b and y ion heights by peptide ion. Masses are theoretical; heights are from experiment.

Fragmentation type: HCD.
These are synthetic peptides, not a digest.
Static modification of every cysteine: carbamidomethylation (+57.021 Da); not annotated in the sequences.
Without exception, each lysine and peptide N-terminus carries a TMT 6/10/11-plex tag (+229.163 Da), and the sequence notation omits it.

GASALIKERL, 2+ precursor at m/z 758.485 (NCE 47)
132.102	3	y1
287.192	58	b1
288.203	43	y2
358.229	38	b2
445.261	66	b3
516.298	99	b4
550.366	8	b7^2
614.887	4	b8^2
629.382	100	b5
692.937	4	b9^2
742.466	36	b6
774.503	12	y4
887.588	12	y5
1000.672	7	y6

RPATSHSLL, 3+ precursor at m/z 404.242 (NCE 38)
132.102	11	y1
193.639	5	b1^2
245.186	8	y2
277.684	1	b3^2
328.208	6	b4^2
371.724	68	b5^2
386.271	8	b1
440.254	100	b6^2
483.770	26	b7^2
540.312	1	b8^2
655.409	2	b4
742.441	14	b5

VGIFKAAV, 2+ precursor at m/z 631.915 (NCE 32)
329.239	66	b1
386.260	18	b2
499.344	25	b3
502.339	41	b5^2
537.857	62	b6^2
573.376	100	b7^2
617.418	13	y4
646.413	11	b4
764.487	19	y5
877.571	4	y6
934.592	36	y7

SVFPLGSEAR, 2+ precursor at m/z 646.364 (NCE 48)
175.119	77	y1
246.156	81	y2
317.202	100	b1
375.199	6	y3
416.271	84	b2
462.231	4	y4
519.252	11	y5
563.339	96	b3
632.336	5	y6
660.392	3	b4
729.389	22	y7
773.476	6	b5
830.497	6	b6
876.457	8	y8
917.529	2	b7
975.526	4	y9

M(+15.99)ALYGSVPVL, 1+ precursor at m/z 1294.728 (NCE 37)
231.170	9	y2
328.223	37	y3
377.206	84	b1
427.292	4	y4
448.243	100	b2
561.327	87	b3
724.390	35	b4
781.412	42	b5
868.444	71	b6
967.512	9	b7

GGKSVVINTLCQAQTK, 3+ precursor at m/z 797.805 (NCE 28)
376.276	33	y1
394.755	5	b4^2
402.742	4	y5^2
444.289	24	b5^2
477.323	45	y2
482.758	13	y6^2
493.824	51	b6^2
539.300	4	y7^2
550.366	46	b7^2
589.824	2	y8^2
605.382	56	y3
607.387	52	b8^2
646.845	2	y9^2
657.911	100	b9^2
676.419	60	y4
714.453	97	b10^2
794.468	78	b11^2
804.478	41	y5
858.498	62	b12^2
887.571	5	b5
894.016	52	b13^2
958.045	23	b14^2
964.508	56	y6
986.640	9	b6
1008.569	11	b15^2
1077.592	13	y7
1099.724	6	b7
1178.640	7	y8
1213.767	5	b8
1292.683	9	y9
1314.815	3	b9
1405.767	3	y10
1427.899	4	b10

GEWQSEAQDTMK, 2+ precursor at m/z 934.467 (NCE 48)
287.192	44	b1
376.276	30	y1
416.234	100	b2
507.316	10	y2
602.314	22	b3
608.364	12	y3
723.391	3	y4
730.372	19	b4
817.404	10	b5
922.487	1	y6
946.447	7	b6
1017.484	2	b7
1260.569	2	b9